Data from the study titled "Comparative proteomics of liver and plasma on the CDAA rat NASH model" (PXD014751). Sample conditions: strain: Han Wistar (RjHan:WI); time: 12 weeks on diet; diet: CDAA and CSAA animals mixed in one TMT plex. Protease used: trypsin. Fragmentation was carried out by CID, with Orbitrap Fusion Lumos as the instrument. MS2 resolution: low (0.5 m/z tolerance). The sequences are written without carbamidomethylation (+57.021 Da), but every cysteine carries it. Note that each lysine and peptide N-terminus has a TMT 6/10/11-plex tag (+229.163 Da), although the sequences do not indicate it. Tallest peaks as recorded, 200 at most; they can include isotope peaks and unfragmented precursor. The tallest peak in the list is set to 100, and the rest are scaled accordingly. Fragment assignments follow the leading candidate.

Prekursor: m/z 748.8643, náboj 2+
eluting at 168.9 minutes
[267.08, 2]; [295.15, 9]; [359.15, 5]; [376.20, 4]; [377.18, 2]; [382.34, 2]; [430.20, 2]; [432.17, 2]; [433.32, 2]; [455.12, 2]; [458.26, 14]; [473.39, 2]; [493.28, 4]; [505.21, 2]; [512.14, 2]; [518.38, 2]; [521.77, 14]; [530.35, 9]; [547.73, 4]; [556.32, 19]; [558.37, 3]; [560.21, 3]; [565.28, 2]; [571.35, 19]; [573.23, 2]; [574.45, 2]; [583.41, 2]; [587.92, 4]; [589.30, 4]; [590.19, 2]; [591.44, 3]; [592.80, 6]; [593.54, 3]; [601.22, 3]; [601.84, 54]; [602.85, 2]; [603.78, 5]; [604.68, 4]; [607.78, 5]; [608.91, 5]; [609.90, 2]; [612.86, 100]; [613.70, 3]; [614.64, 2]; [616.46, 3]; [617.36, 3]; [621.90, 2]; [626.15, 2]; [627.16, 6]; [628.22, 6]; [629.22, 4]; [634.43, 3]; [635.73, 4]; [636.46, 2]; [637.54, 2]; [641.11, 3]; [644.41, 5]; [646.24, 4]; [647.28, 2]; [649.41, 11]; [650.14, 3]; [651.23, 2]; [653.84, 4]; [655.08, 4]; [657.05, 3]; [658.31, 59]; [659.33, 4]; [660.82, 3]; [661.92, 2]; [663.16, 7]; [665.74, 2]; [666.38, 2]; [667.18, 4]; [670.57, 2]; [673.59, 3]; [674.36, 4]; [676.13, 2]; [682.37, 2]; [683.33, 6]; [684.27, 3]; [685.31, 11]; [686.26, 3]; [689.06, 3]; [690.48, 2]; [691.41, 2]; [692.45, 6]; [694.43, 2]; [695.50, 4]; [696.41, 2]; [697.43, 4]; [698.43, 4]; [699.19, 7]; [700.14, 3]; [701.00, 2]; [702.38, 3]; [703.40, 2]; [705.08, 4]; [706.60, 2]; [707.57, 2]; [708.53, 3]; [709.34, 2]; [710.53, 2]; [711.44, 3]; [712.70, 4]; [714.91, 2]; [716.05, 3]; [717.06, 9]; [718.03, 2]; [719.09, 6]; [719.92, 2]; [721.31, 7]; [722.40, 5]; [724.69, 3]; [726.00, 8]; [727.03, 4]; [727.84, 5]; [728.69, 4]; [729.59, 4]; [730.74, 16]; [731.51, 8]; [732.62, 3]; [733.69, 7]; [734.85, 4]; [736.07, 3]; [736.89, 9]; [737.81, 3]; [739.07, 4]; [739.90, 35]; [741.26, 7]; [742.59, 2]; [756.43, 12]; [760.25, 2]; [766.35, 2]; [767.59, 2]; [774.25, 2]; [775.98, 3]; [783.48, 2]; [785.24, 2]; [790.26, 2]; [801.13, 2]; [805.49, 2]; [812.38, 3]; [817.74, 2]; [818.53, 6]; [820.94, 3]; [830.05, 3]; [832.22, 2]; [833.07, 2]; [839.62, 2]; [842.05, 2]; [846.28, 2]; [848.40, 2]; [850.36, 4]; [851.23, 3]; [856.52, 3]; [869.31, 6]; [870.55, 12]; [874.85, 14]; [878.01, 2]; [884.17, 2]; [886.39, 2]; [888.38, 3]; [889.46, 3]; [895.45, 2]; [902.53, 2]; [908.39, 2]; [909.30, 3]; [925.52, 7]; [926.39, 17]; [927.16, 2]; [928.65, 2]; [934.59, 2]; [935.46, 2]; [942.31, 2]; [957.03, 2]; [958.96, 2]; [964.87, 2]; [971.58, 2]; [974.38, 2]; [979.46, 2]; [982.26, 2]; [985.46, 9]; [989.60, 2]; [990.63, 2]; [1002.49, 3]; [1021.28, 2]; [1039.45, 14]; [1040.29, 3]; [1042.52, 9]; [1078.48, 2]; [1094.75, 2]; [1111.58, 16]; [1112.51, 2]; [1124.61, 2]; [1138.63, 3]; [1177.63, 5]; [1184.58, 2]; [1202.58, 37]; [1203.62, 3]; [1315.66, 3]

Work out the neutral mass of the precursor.
Take the m/z, subtract 1.00728, multiply what remains by 2, and you get 1495.714 Da.

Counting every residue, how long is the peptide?
The peptide has 12 residues.

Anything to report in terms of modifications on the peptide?
Negative.

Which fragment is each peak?
b10 at 1202.58 | precursor-H2O^2+ at 739.90 | b3 at 571.35 | y9 at 926.39 | b2 at 458.26 | y10 at 1039.45 | b7 at 870.55 | b6 at 756.43 | b5 at 685.31 | b9 at 1042.52 | b8 at 985.46 | y2 at 295.15 | y6 at 741.26 | y5 at 627.16 | y8 at 869.31 | b1 at 359.15 | b10 isotope at 1203.62 | y9-NH3 at 909.30 | b11 at 1315.66 | y10 isotope at 1040.29 | y7 at 812.38 | b5 isotope at 686.26 | y4 at 512.14 | b10-H2O at 1184.58 | y3 at 455.12

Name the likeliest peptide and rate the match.
EVLGGANDGCLY
P(correct): 0.99

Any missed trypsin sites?
The peptide contains none.